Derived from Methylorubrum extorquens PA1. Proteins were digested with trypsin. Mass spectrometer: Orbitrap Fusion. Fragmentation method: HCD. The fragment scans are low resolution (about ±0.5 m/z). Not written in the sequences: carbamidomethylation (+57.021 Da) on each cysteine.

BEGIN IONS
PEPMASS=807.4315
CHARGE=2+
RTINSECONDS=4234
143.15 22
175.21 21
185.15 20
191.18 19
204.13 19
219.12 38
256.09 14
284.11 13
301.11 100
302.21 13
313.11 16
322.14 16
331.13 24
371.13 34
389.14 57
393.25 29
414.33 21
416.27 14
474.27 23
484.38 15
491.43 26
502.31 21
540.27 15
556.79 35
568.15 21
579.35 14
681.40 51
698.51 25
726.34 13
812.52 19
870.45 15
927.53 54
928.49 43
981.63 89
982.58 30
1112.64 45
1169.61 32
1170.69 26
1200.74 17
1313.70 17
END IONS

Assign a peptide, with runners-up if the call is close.
SMLGIMPGHIYLPGK
Match probability: 0.99
Other possibilities: none found

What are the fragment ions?
ion	m/z
y2	204.13
y3	301.11
y4	414.33
y9	981.63
y9^2+	491.43
y10	1112.64
y10^2+	556.79
y13^2+	698.51
b2	219.12
b4	389.14
b5	502.31
b11	1200.74
b12	1313.70
y3-NH3	284.11
b4-H2O	371.13
b5-H2O	484.38
a2	191.18
a5	474.27
y9 iso1	982.58